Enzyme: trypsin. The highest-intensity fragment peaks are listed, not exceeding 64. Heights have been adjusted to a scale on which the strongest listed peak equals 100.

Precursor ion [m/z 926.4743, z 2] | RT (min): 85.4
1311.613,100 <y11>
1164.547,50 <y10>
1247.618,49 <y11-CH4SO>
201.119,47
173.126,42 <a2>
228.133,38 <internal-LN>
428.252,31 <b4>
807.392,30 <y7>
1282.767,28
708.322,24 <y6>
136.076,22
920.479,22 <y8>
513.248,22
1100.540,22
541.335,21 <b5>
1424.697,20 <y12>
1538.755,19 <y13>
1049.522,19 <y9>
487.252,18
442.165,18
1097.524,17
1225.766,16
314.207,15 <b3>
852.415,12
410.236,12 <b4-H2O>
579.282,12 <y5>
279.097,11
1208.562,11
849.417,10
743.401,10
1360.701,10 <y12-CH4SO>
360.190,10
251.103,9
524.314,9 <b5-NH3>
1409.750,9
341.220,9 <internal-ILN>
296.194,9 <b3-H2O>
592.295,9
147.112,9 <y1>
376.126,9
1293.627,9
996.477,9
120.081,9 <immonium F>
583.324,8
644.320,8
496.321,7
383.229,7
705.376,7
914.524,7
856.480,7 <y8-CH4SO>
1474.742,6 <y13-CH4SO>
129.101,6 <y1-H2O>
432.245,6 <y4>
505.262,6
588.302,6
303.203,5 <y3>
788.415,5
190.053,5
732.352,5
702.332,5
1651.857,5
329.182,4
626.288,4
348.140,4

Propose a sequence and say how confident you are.
SILNIFDEIVEM[Oxidation]EGVK
ID confidence: 0.99